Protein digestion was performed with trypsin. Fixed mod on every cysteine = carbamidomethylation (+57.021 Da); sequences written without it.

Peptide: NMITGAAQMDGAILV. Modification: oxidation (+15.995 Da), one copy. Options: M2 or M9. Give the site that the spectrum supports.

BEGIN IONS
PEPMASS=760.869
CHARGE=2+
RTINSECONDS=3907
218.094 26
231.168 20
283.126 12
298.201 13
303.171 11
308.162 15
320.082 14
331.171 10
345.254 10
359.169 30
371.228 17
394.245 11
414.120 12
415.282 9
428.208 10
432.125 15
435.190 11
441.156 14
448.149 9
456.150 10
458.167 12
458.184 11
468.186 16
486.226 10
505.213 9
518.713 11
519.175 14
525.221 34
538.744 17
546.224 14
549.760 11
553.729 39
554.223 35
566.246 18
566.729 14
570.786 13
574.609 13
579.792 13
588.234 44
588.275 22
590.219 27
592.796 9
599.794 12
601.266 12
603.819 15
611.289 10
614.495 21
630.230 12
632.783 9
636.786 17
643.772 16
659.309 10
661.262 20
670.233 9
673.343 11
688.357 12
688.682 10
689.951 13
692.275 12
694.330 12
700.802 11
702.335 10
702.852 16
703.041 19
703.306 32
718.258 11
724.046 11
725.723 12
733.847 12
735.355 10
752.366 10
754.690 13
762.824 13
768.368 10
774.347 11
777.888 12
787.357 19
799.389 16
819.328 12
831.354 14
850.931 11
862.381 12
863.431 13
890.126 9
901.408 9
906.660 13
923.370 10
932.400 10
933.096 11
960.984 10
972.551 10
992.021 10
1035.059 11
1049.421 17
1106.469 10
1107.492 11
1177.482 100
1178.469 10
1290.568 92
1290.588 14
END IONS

Looking at b3 at 359.169, b6 at 588.275 and b8 at 787.357, the match is with M9, not with M2. It is on M9, making the peptide NMITGAAQM[+15.9949]DGAILV.

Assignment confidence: near certain, 99%
Identified fragments: 1177.482 [b12] | 1290.568 [b13] | 359.169 [b3] | 218.094 [a2] | 588.275 [b6] | 231.168 [y2] | 787.357 [b8] | 1049.421 [b10] | 752.366 [prec-NH3++] | 331.171 [a3] | 659.309 [b7] | 415.282 [y4]